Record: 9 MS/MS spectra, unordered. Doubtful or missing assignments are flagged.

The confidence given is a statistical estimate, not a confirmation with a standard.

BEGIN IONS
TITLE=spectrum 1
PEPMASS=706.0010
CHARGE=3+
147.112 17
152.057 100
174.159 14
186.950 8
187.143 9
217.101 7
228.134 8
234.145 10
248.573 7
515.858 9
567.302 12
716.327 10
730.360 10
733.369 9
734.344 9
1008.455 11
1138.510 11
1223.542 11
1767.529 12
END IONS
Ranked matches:
* ARPQNYYDEFVQNAWSK 90%
Residues whose order the peaks leave open: A1-N5, Y7-D8, E9-V11, Q12-W15
Assignments:
147.112	y1
234.145	y2
733.369	y6
567.302	b5
730.360	b6
1008.455	b8
716.327	y6-NH3

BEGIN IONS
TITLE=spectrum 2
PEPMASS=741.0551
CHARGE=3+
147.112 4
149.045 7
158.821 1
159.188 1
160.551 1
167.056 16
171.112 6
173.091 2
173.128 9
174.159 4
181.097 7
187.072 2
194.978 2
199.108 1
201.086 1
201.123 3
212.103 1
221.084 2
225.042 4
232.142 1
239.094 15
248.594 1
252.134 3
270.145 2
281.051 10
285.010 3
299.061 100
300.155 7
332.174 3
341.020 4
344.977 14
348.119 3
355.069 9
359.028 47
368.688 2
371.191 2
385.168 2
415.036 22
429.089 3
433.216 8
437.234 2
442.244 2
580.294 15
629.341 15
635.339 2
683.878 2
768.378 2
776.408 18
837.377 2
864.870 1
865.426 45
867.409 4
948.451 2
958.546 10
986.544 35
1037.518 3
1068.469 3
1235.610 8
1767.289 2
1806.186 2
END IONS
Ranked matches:
* RFPIDFPLPTATPSTPGGHGR 90%
Residues whose order the peaks leave open: R1-D5, P9-T10, A11-T12, S14-T15, P16-H19, G20-R21
Assignments:
232.142	y2
580.294	y6
768.378	y8
865.426	y9
433.216	y9++
1037.518	y11
1235.610	y13
629.341	b5
776.408	b6
437.234	b7++
986.544	b8
958.546	a8
212.103	int. PGG
252.134	int. PTA-H2O
270.145	int. PTA
371.191	int. PTAT

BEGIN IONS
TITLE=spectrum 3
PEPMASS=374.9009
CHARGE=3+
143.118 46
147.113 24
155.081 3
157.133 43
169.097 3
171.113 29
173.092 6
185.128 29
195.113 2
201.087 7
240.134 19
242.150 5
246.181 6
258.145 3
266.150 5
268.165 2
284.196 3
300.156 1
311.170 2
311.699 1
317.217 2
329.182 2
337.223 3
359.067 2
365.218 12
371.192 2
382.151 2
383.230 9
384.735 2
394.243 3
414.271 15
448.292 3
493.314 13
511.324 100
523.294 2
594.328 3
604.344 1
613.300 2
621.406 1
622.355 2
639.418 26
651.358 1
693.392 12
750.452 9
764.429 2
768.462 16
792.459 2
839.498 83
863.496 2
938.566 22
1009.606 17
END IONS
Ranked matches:
* LAVAEKPPAVK 99%
Residues whose order the peaks leave open: none
Assignments:
147.113	y1
246.181	y2
317.217	y3
414.271	y4
511.324	y5
639.418	y6
768.462	y7
384.735	y7++
839.498	y8
938.566	y9
1009.606	y10
185.128	b2
284.196	b3
311.699	y6-NH3++
750.452	y7-H2O
337.223	b4-H2O
157.133	a2
143.118	int. AV-CO
169.097	int. PA
171.113	int. AV
173.092	int. AE-CO
195.113	int. PP
201.087	int. AE
240.134	int. EK-H2O
242.150	int. AVA
258.145	int. EK
266.150	int. PPA
268.165	int. PAV
300.156	int. VAE
311.170	int. AEK-H2O
329.182	int. AEK
365.218	int. PPAV
371.192	int. AVAE
394.243	int. KPPA

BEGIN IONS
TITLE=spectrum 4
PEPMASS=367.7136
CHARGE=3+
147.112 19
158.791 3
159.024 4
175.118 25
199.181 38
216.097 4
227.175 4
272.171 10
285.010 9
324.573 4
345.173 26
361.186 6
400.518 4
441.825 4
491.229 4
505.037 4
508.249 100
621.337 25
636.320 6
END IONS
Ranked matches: no reliable match

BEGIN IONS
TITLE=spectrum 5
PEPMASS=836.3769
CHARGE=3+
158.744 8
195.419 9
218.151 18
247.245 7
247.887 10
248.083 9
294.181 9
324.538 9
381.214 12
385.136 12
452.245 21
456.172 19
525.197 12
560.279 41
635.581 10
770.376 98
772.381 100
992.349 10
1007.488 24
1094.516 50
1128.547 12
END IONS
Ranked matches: unknown

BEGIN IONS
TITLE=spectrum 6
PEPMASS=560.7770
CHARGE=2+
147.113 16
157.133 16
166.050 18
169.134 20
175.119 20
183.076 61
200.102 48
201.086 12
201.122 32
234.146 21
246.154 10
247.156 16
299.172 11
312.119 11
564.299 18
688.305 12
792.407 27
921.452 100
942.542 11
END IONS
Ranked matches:
* AQEDLSAATSK 95%
Residues whose order the peaks leave open: A1-Q2, D4-L5, S6-T9
Assignments:
147.113	y1
234.146	y2
564.299	y6
792.407	y8
921.452	y9
200.102	b2
183.076	b2-NH3
312.119	b3-NH3
201.122	int. LS

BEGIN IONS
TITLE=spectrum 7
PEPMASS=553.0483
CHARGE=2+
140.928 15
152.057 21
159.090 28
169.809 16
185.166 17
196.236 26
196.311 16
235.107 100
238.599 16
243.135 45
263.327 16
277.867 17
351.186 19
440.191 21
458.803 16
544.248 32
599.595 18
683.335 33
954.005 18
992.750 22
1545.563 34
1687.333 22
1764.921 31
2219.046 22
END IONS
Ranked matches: unidentified

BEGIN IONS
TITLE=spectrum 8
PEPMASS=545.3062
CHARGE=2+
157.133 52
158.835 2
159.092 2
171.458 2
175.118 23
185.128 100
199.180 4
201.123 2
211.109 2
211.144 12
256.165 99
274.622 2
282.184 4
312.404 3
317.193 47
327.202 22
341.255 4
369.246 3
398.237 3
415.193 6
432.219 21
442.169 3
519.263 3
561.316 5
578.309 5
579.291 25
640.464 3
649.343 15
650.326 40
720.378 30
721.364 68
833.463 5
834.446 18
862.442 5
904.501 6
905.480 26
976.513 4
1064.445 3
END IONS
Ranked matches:
* IAGKVDPFSR 40%
* another sequence or form 60%
Assignments:
175.118	y1
905.480	y8
976.513	y9
185.128	b2
157.133	a2

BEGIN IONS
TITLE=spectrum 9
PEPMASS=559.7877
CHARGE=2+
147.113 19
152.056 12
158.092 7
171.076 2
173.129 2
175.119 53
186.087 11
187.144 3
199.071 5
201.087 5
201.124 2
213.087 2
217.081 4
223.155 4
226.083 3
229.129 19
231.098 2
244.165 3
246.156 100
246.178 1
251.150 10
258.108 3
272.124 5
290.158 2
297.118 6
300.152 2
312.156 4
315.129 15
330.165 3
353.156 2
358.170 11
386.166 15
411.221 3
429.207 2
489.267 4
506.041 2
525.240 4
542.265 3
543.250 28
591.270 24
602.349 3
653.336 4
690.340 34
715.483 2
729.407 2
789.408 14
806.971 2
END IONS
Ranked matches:
* ESIVVGETER 90%
Residues whose order the peaks leave open: E1-S2, G6-E9
Assignments:
175.119	y1
591.270	y5
690.340	y6
789.408	y7
217.081	b2
330.165	b3
158.092	y1-NH3
199.071	b2-H2O
312.156	b3-H2O
411.221	b4-H2O

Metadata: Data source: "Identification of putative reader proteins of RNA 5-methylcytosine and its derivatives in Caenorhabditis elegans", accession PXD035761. The sample under study is from Caenorhabditis elegans. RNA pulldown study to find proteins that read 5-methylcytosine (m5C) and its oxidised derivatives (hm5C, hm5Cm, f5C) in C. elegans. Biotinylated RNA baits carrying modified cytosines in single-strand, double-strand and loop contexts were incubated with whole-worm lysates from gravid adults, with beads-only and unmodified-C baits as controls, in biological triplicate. Digested with trypsin. Measurements were performed with Q Exactive as the instrument. Where isotope peaks gave a fragment's charge, it was converted to its singly charged m/z.